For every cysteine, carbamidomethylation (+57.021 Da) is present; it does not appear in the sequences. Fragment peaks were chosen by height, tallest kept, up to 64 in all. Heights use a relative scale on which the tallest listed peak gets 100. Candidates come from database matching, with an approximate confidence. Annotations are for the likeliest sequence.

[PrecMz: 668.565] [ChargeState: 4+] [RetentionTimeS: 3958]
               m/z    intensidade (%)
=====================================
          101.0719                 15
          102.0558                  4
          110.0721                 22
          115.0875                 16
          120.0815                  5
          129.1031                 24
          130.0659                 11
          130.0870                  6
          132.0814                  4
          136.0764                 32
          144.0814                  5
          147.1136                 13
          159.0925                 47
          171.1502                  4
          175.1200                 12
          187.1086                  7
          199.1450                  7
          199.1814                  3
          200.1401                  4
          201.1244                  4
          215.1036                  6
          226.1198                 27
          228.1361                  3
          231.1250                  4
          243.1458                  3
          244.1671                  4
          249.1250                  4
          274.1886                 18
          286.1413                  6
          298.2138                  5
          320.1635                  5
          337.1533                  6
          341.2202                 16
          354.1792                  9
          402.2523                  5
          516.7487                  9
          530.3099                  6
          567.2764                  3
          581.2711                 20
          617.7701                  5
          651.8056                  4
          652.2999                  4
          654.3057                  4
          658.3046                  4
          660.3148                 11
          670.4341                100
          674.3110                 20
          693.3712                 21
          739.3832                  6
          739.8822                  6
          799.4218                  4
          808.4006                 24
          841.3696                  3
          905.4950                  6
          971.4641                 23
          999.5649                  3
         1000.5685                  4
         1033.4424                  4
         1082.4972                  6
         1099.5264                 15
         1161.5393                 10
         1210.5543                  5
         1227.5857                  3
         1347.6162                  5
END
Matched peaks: [(175.1200, "y(1)+ +R"), (402.2523, "y(3)+ +NI"), (530.3099, "y(4)+ +Q"), (693.3712, "y(5)+ +Y"), (808.4006, "y(6)+ +D"), (971.4641, "y(7)+ +Y"), (1099.5264, "y(8)+ +Q"), (1227.5857, "y(9)+ +Q"), (132.0814, "b(3)+++ +KHQ"), (516.7487, "b(9)++"), (1161.5393, "b(10)+ +E"), (581.2711, "b(10)++"), (1347.6162, "b(11)+ +W"), (674.3110, "b(11)++"), (1082.4972, "y(8)-NH3+"), (1210.5543, "y(9)-NH3+"), (654.3057, "y(10)-NH3++"), (200.1401, "internal NI-CO"), (201.1244, "internal LS"), (226.1198, "internal PQ"), (228.1361, "internal NI"), (354.1792, "internal PQQ"), (101.0719, "Q immonium"), (102.0558, "E immonium"), (110.0721, "H immonium"), (136.0764, "Y immonium"), (159.0925, "W immonium")]
Best candidate: KHQAHLSDDEWPQQYDYQNIR (prob. 0.99)
Modified residues: none | Molecular formula: C117H167N35O38 | Bond coverage: 12 of 20 | Taxon: Candida albicans | Residues whose order the peaks leave open: K1-Q3, A4-D9, N19-I20

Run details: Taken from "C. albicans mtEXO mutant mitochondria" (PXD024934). The sample was sourced from Candida albicans. The sample: material: isolated mitochondria; extract: FASP trypsin digest. Enzymatic digestion was performed using trypsin. Tandem mass spectra were obtained on LTQ Orbitrap Elite by means of HCD fragmentation.